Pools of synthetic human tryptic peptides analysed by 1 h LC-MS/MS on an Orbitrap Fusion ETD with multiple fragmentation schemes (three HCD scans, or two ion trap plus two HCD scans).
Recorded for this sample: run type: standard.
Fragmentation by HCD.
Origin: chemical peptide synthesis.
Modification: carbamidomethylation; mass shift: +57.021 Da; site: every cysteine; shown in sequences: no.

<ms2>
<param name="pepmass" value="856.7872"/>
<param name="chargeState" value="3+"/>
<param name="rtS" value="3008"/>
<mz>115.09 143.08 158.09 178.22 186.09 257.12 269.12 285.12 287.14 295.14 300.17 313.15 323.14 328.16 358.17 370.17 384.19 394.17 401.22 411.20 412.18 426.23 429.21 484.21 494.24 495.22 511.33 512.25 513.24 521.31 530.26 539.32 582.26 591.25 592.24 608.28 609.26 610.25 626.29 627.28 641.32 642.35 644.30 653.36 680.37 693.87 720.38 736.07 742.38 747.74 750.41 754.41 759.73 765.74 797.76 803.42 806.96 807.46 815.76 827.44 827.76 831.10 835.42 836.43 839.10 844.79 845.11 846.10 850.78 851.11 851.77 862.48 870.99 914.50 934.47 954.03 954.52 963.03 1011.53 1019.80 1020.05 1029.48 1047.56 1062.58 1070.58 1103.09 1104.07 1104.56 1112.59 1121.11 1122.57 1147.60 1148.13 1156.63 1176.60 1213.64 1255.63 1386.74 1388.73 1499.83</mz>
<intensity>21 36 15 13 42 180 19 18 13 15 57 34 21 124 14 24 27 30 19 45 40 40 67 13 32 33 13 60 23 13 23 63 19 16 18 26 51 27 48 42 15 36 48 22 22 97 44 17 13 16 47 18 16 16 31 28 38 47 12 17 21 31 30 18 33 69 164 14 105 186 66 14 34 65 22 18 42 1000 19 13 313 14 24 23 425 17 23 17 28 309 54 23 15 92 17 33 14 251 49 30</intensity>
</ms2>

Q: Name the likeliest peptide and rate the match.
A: AANATTNPSQLLPLELVDKCIGSR - 99%

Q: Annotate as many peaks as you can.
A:
* 720.38 = y6
* 835.42 = y7
* 1047.56 = y9
* 1176.60 = y10
* 1386.74 = y12
* 693.87 = y12^2+
* 1499.83 = y13
* 750.41 = y13^2+
* 806.96 = y14^2+
* 870.99 = y15^2+
* 914.50 = y16^2+
* 963.03 = y17^2+
* 1020.05 = y18^2+
* 1070.58 = y19^2+
* 1121.11 = y20^2+
* 1156.63 = y21^2+
* 1213.64 = y22^2+
* 143.08 = b2
* 257.12 = b3
* 328.16 = b4
* 429.21 = b5
* 530.26 = b6
* 644.30 = b7
* 158.09 = y1-17
* 862.48 = y15-17^2+
* 954.03 = y17-18^2+
* 954.52 = y17-17^2+
* 1011.53 = y18-17^2+
* 1112.59 = y20-17^2+
* 411.20 = b5-18
* 412.18 = b5-17
* 512.25 = b6-18
* 626.29 = b7-18
* 627.28 = b7-17
* 115.09 = a2
* 300.17 = a4
* 401.22 = a5
* 850.78 = prec-18^3+
* 851.11 = prec-17^3+
* 186.09 = int(AN)
* 269.12 = int(NAT-18)
* 287.14 = int(NAT)
* 295.14 = int(TNP-18)
* 313.15 = int(TNP)
* 358.17 = int(ANAT)
* 426.23 = int(PSQL)
* 539.32 = int(PSQLL)
* 807.46 = y14^2+ isotope

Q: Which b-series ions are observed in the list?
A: b2, b3, b4, b5, b6 and b7.